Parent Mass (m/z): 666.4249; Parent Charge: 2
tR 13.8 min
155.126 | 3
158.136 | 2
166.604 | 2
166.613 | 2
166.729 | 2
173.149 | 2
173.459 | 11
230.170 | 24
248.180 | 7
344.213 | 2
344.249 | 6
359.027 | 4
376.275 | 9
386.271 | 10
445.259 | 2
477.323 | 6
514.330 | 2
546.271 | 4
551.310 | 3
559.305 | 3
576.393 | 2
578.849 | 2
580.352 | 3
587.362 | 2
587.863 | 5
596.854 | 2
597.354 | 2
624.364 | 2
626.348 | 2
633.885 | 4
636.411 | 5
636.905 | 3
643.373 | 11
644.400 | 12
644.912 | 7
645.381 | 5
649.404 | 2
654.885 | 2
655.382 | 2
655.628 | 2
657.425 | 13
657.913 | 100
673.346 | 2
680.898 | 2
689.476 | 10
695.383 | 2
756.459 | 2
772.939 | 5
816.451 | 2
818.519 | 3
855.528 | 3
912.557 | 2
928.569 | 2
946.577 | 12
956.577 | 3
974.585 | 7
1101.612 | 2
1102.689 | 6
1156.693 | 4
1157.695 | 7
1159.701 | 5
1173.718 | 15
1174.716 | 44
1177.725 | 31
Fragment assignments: y1 at 376.275 | y2 at 477.323 | y3 at 576.393 | y4 at 689.476 | y5 at 818.519 | y6 at 946.577 | b1 at 386.271 | b2 at 514.330 | b3 at 643.373 | b4 at 756.459 | b5 at 855.528 | b6 at 956.577 | y6-H2O at 928.569 | b3-NH3 at 626.348 | precursor-H2O 2+ at 657.425 | precursor-NH3 2+ at 657.913 | intact tag at 230.170
Best hit: (+229.16)-RQELVTK(+229.16), secure
Modified residues: a TMT 6/10/11-plex tag on the N-terminus and a TMT 6/10/11-plex tag on K7 | Precursor error: +1.1 ppm | Matched intensity: 46% | Cleavages seen: 6 of 6 | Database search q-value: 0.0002 | Protein: Dolichyl-diphosphooligosaccharide--protein glycosyltransferase subunit 1 (RPN1, P04843) | Position in protein: 593-599 | Organism: Homo sapiens | Precursor neutral mass: 1330.835 Da

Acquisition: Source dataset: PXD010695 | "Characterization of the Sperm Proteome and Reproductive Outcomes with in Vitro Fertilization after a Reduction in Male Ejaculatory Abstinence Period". Biological source: Homo sapiens. Experimental condition: material: sperm from semen; clinical group: normal. Cleaved with trypsin. The spectra come from Orbitrap Fusion, and fragmentation was by HCD.